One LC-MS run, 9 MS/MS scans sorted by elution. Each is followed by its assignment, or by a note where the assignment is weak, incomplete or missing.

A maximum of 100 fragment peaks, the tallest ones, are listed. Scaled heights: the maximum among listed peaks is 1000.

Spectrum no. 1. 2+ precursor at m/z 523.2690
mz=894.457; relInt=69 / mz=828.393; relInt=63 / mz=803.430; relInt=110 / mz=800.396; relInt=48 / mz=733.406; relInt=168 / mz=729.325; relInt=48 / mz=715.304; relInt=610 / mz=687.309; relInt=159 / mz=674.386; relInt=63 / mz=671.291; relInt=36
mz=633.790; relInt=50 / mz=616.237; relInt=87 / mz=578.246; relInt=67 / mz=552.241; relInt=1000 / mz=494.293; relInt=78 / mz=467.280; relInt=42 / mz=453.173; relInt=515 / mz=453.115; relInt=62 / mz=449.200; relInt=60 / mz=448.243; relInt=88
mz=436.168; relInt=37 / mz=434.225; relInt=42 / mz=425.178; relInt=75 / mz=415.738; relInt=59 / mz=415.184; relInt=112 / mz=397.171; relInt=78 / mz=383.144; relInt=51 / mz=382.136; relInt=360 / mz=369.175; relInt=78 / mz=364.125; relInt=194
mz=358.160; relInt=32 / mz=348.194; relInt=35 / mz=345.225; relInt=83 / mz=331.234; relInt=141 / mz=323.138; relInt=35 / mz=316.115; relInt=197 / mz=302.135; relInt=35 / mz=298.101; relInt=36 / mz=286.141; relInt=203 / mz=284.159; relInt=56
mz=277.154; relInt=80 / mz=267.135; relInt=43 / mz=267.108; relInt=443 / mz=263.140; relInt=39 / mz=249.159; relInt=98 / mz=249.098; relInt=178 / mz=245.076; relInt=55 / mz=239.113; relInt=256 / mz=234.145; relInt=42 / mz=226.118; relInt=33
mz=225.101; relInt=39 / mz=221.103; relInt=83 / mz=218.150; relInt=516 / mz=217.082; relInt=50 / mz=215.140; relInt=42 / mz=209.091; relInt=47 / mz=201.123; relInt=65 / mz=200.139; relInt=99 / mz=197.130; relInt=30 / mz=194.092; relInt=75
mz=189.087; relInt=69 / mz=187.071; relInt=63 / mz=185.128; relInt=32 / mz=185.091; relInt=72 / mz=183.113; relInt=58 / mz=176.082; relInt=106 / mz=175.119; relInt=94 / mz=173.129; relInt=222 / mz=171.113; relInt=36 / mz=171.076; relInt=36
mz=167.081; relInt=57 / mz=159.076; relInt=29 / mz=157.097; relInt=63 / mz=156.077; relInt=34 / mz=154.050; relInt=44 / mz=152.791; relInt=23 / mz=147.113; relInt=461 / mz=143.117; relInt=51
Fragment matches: y1+ +K 147.113; y2+ +A 218.150; y3+ +L 331.234; y4+ +Y 494.293; b2+ +HE 267.108; b3+ +D 382.136; b4+ +A 453.173; b5+ +V 552.241; b6+ +Y 715.304; b7+ +L 828.393; y2-H2O+ 200.139; y2-NH3+ 201.123; b2-H2O+ 249.098; b3-H2O+ 364.125; a2+ 239.113; a4+ 425.178; a6+ 687.309; a7+ 800.396; internal AV-CO 143.117; internal DA-CO 159.076; internal AV 171.113; internal LA 185.128; internal DA 187.071; internal ED-CO 217.082; internal ED 245.076; internal YL-CO 249.159; internal VY 263.140; internal YL 277.154; internal DAV 286.141; internal EDA-H2O 298.101; internal EDA 316.115; internal YLA 348.194; internal EDAV 415.184; internal DAVY 449.200
Rank 1: HEDAVYLAK
Match probability: 99%
Next best: -
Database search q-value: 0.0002 | Protein match: DNA damage checkpoint protein rad24 (MMYC01_205052, A0A175W2D6) | Protein positions: 3-11 | Taxon: Madurella mycetomatis | Precursor neutral mass: 1044.523 Da | Order taken from the database: H1-E2

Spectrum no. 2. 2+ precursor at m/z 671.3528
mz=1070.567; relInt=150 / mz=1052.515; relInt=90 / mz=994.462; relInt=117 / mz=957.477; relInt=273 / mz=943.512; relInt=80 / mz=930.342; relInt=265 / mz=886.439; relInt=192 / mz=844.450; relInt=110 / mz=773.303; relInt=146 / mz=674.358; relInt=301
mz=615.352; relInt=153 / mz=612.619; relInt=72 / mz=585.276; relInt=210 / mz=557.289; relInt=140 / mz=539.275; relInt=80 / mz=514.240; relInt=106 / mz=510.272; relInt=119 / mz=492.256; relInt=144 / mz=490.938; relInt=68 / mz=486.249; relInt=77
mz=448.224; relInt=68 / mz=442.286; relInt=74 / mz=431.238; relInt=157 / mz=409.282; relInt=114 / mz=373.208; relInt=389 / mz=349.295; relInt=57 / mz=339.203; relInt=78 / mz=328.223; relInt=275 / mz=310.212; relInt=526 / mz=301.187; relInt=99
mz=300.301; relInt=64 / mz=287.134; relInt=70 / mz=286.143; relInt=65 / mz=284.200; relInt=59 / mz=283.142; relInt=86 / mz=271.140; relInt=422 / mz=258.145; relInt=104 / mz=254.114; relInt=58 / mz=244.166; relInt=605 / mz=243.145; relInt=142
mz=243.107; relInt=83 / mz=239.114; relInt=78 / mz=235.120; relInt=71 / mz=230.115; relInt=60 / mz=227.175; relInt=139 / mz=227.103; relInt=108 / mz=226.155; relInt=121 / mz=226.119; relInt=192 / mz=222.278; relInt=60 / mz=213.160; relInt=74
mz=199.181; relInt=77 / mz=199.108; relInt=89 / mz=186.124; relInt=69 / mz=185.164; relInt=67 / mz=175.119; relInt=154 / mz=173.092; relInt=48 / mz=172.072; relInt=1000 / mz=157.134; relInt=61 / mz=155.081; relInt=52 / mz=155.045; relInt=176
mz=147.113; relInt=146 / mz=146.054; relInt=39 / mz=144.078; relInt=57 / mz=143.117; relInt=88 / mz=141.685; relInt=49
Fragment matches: y1+ +K 147.113; y3+ +PE 373.208; y4+ +H 510.272; y7+ +TQF 886.439; y8+ +A 957.477; y9+ +L 1070.567; b2+ +GN 172.072; b3+ +V 271.140; y2-H2O+ 258.145; y4-H2O+ 492.256; b2-NH3+ 155.045; b3-NH3+ 254.114; b6-NH3+ 539.275; a2+ 144.078; a3+ 243.145; internal TQFH 514.240
Rank 1: GNVLATQFHPEK via the M+1 peak
Match probability: 99%
Next best: -
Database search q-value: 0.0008 | Protein match: Imidazole glycerol phosphate synthase hisHF (MMYC01_205218, A0A175W7I4) | Protein positions: 181-192 | Taxon: Madurella mycetomatis | Precursor neutral mass: 1340.691 Da (M+1 peak) | Order taken from the database: G1-N2, T6-F8, P10-E11

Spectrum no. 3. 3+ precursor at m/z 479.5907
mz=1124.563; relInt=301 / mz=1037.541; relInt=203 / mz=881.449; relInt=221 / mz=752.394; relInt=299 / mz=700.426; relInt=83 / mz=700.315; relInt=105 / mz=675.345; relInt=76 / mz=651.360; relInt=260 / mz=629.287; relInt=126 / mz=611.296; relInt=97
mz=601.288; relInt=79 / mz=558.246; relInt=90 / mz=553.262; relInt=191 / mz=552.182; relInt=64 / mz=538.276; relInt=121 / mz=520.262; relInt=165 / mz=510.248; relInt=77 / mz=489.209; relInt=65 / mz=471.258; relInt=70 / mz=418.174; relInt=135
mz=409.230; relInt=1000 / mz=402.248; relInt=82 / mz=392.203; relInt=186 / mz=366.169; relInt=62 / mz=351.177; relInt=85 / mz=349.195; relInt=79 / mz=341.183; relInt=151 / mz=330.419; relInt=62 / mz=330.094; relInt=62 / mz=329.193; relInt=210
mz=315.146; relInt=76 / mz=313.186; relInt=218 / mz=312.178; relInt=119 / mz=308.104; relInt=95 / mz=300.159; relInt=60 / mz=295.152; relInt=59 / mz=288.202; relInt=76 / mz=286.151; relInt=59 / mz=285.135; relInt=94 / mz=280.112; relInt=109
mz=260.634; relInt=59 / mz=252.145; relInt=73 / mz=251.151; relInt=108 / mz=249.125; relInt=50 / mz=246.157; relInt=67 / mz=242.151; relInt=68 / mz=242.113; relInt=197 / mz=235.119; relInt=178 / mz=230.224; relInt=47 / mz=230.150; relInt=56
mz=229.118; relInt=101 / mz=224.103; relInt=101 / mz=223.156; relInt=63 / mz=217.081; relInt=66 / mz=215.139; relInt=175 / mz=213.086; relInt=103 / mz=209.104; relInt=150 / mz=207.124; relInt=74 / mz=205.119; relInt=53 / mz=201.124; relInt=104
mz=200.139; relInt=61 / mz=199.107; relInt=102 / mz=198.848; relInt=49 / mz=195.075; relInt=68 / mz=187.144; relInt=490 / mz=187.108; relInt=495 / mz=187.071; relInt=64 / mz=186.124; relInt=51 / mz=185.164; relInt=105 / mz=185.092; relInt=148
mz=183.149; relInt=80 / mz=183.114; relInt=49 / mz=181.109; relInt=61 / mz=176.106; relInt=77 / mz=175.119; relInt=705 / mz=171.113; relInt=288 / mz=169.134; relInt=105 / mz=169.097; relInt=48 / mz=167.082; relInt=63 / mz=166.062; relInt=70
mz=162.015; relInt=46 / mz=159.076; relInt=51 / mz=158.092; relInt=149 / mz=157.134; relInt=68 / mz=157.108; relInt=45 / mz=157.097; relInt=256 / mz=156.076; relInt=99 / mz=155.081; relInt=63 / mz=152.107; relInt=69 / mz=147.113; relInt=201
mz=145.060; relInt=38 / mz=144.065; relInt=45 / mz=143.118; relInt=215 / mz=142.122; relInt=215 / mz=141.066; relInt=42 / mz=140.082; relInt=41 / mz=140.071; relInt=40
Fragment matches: y1+ +R 175.119; y2+ +H 312.178; y3+ +P 409.230; y3++ 205.119; y4+ +E 538.276; y5+ +L 651.360; y7+ +ET 881.449; y9+ +GV 1037.541; b2+ +IT 215.139; y1-H2O+ 157.108; y1-NH3+ 158.092; y2-NH3+ 295.152; y3-NH3+ 392.203; y4-H2O+ 520.262; y4-H2O++ 260.634; a2+ 187.144; internal PSG-H2O 224.103; internal PSG 242.113; internal PSGV 341.183
Rank 1: ITPSGVETLEPHR via the M+1 peak
Match probability: 99%
Next best: -
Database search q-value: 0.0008 | Protein match: Aminomethyltransferase (MMYC01_204364, A0A175W6D5) | Protein positions: 148-160 | Taxon: Madurella mycetomatis | Precursor neutral mass: 1435.750 Da (M+1 peak) | Order taken from the database: I1-T2, P3-S4, G5-V6, E7-T8

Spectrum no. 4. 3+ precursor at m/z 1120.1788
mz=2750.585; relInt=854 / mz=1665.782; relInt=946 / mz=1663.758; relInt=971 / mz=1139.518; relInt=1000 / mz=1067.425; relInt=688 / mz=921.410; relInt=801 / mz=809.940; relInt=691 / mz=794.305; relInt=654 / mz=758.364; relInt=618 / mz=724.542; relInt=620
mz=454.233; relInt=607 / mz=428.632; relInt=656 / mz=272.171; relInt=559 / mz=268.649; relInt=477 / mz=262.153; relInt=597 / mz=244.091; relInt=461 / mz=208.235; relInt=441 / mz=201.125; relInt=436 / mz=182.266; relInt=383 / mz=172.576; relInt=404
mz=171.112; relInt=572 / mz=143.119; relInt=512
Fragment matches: y2+ +PR 272.171; y6+ 758.364; y7+ +Y 921.410; y9+ +AF 1139.518; y14+ 1663.758; b2+ +AV 171.112; a2+ 143.119
Rank 1: AVTPGSGAYMSEADINEPDIQAAFYGEHYPR via the M+2 peak
Match probability: 60%
Next best: -
Precursor neutral mass: 3357.515 Da (M+2 peak)

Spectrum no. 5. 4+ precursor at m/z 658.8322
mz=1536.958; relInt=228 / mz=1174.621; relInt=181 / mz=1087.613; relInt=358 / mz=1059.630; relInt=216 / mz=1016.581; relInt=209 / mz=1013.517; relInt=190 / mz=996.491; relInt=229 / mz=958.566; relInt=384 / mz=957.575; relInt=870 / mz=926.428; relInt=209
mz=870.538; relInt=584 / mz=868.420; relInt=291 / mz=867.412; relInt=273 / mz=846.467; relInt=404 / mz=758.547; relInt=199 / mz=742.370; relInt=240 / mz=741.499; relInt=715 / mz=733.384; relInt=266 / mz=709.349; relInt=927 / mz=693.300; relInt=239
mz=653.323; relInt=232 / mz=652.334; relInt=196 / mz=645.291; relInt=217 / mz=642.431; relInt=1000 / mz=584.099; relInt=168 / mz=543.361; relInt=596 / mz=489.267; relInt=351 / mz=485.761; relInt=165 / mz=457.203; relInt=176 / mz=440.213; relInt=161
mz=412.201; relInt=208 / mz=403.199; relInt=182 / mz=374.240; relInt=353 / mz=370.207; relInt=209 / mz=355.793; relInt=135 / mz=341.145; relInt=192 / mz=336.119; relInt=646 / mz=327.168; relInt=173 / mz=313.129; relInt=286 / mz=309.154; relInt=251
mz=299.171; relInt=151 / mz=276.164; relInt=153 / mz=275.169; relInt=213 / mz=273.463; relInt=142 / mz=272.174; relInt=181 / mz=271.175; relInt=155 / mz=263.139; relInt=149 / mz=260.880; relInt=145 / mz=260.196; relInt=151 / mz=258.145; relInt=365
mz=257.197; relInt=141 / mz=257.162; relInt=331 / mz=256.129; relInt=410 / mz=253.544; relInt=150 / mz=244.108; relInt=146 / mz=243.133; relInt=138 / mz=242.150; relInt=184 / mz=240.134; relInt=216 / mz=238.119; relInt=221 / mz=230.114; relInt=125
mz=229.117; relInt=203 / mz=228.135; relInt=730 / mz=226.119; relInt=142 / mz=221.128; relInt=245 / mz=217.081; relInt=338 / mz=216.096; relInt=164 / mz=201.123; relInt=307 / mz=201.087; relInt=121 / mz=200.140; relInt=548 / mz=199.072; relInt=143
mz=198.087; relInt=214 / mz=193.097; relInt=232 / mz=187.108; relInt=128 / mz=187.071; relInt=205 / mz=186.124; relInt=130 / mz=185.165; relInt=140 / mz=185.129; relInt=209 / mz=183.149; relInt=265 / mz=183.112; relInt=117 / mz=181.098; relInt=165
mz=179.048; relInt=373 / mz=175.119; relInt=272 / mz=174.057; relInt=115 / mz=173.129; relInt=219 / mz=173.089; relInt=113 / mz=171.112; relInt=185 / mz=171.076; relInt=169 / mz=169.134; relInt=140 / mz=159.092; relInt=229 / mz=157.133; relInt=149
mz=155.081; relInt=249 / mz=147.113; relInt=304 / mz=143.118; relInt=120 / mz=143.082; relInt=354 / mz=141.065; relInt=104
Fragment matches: y1+ +K 147.113; y2+ +Q 275.169; y3+ +V 374.240; y4+ +D 489.267; y5+ +Y 652.334; y6+ +G 709.349; y8+ +SA 867.412; b2+ +GP 155.081; b3+ +T 256.129; b4+ +A 327.168; b14++ 653.323; y2-H2O+ 257.162; y2-NH3+ 258.145; b3-H2O+ 238.119; b4-H2O+ 309.154; a3+ 228.135; a4+ 299.171; internal GAS-H2O 198.087; internal GAS 216.096; internal ASA 230.114; internal LAG 242.150; internal GYD 336.119; y8+ 13C 868.420
Rank 1: GPTASIDALVGHEGFLAGASAGYDVQK via the M+1 peak
Match probability: 90%
Next best: -
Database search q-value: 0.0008 | Protein match: Mitochondrial outer membrane protein porin (MMYC01_203159, A0A175VWW7) | Protein positions: 133-159 | Taxon: Madurella mycetomatis | Precursor neutral mass: 2631.300 Da (M+1 peak) | Order taken from the database: G1-P2, S5-G14, F15-A19, S20-A21

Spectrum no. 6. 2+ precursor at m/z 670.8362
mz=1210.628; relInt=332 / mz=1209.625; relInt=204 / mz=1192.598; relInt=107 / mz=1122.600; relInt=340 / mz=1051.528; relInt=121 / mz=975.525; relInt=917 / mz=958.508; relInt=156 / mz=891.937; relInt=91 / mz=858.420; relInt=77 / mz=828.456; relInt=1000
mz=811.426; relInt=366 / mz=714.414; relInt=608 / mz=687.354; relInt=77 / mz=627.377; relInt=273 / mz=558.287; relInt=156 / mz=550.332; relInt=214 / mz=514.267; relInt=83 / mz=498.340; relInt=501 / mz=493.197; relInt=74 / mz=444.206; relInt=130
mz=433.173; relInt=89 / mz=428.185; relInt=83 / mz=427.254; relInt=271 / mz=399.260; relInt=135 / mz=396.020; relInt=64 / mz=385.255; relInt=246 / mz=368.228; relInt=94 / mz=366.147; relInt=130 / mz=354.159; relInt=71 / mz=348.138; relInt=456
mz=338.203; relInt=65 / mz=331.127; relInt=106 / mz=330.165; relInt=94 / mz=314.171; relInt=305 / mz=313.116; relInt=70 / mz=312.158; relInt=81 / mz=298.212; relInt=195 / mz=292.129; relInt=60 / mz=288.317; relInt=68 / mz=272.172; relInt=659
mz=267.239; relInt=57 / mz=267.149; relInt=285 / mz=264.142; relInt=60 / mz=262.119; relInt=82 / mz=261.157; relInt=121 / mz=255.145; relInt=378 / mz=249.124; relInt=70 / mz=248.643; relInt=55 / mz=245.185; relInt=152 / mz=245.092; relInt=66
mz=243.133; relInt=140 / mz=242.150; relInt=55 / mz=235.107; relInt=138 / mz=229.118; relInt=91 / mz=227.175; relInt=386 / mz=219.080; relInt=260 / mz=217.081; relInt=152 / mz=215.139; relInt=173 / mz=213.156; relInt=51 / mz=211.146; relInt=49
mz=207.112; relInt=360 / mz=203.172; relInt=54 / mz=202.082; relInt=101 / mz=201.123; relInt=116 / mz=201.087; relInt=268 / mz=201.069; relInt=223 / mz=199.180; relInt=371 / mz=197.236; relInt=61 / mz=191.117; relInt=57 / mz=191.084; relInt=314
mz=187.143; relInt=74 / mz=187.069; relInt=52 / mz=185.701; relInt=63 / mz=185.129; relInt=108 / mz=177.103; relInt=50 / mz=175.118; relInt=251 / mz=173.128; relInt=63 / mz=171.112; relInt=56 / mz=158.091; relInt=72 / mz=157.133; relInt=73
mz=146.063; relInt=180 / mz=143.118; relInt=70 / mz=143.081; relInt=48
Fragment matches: y1+ +R 175.118; y2+ +P 272.172; y3+ +L 385.255; y4+ +L 498.340; y5+ +E 627.377; y6+ +S 714.414; y7+ +N 828.456; y8+ +F 975.525; y9+ +F 1122.600; y10+ +S 1209.625; b2+ +MS 219.080; b3+ +F 366.147; y1-NH3+ 158.091; y2-NH3+ 255.145; y3-NH3+ 368.228; y7-NH3+ 811.426; y10-NH3+ 1192.598; b2-H2O+ 201.069; b3-H2O+ 348.138; a2+ 191.084; internal LL-CO 199.180; internal NS 202.082; internal SF-CO 207.112; internal LP 211.146; internal EL-CO 215.139; internal SE 217.081; internal LL 227.175; internal SF 235.107; internal EL 243.133; internal FN 262.119; internal NSE-H2O 313.116; internal SEL 330.165; internal NSE 331.127; internal NSEL 444.206
Rank 1: MSFFNSELLPR
Match probability: 99%
Next best: -
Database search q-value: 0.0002 | Protein match: Elongation factor 1-gamma 1 (MMYC01_204766, A0A175W7C5) | Protein positions: 97-107 | Taxon: Madurella mycetomatis | Precursor neutral mass: 1339.658 Da | Order taken from the database: none

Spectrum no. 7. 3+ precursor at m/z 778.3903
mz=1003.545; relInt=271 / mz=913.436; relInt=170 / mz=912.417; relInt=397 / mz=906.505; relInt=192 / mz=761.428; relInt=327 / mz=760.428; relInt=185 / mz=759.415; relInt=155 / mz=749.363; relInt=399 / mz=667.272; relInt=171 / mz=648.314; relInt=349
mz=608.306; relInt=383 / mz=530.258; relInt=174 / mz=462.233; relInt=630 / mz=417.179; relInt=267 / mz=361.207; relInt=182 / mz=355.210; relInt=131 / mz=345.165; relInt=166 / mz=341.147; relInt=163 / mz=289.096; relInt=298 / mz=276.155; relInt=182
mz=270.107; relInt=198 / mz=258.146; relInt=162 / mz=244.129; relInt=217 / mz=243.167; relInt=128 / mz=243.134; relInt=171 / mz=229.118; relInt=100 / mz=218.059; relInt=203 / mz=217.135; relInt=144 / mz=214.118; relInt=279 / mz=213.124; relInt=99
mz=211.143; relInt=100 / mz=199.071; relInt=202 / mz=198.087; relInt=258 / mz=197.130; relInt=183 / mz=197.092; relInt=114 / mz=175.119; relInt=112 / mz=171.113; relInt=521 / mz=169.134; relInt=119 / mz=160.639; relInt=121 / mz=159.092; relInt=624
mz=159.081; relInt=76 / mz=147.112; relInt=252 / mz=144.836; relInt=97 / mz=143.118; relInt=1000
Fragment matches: y1+ +K 147.112; y3+ +VD 361.207; y7+ 759.415; y9+ +PF 1003.545; b2+ +GC[+57.0215] 218.059; b3+ +A 289.096; y2-H2O+ 244.129
Rank 1: GC[+57.0215]ALTTFDKYATPFGDLIVDK via the M+1 peak
Match probability: 90%
Next best: -
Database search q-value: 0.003 | Precursor neutral mass: 2332.149 Da (M+1 peak) | Order taken from the database: G1-C2, L4-T12, P13-F14, G15-I18, V19-D20

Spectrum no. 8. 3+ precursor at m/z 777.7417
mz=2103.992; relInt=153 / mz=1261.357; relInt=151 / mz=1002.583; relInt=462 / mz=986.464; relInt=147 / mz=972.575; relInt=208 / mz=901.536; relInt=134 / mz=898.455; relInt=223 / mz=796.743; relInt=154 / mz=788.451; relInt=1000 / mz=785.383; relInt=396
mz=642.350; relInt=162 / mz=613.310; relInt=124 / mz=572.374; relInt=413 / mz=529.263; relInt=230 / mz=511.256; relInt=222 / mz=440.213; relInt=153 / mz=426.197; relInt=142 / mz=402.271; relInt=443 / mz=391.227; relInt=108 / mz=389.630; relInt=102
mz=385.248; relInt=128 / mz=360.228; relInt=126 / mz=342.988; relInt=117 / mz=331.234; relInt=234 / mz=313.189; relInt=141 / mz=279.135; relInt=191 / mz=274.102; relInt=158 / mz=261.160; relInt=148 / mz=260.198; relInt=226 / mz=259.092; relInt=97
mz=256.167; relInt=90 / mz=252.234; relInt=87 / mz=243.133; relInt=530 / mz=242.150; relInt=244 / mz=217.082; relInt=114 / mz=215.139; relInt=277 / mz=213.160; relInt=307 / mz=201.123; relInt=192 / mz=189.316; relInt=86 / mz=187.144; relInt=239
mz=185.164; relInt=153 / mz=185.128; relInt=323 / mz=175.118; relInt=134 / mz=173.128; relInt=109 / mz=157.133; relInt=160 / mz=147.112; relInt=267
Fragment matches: y1+ +K 147.112; y2+ +I 260.198; y3+ +A 331.234; y4+ +A 402.271; y6+ +GL 572.374; y8+ +SE 788.451; y9+ +I 901.536; y10+ +T 1002.583; b2+ +LA 185.128; b9+ 898.455; y4-NH3+ 385.248; a2+ 157.133; internal IS-CO 173.128; internal TI-CO 187.144; internal IS 201.123; internal TI 215.139; internal SE 217.082; internal GLA 242.150; internal IE 243.133; internal LAA 256.167; internal EE 259.092; internal SEG 274.102; internal GLAA 313.189
Rank 1: LAIEEGN[+0.9840]GISNMVTISEGLAAIK
Match probability: 85%
Next best: -
Protein match: Sterol 24-C-methyltransferase (MMYC01_206857, A0A175VZF3) | Protein positions: 255-277 | Taxon: Madurella mycetomatis | Precursor neutral mass: 2330.203 Da | Order taken from the database: L1-A2, I3-I9, S10-V13, S16-E17, G18-L19

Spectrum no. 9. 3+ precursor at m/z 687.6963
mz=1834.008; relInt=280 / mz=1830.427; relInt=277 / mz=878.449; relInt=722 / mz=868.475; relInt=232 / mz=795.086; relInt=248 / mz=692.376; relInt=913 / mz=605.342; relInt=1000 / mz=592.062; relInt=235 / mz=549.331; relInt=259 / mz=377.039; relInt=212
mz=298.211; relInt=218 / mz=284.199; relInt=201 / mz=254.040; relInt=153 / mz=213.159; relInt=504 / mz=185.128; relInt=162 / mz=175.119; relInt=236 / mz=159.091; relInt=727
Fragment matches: y1+ +R 175.119; y5+ 605.342; y6+ +S 692.376; y7+ +W 878.449; b2+ +VL 213.159; b3+ +A 284.199; internal LA 185.128; internal LAL 298.211; immonium W 159.091
Rank 1: VLALLGDEEELWSPYGLR via the M+1 peak
Match probability: 90%
Next best: -
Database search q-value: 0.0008 | Protein match: Mannosyl-oligosaccharide glucosidase (MMYC01_208999, A0A175VV56) | Protein positions: 693-710 | Taxon: Madurella mycetomatis | Precursor neutral mass: 2060.067 Da (M+1 peak) | Order taken from the database: V1-L2, L4-L11, P14-L17

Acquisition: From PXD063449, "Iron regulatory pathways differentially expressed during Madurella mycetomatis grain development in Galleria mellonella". Species: Madurella mycetomatis. The sample: strain: MM55; material: mycelia; treatment: iron limitation; time: 7 days; medium: iron-deplete yeast nitrogen base with glucose and glutamine, pH 6.5; extract: SDS lysate, FASP tryptic digest. Proteins were proteolysed with trypsin. Mass spectrometer: Q Exactive. Fragmentation method: HCD.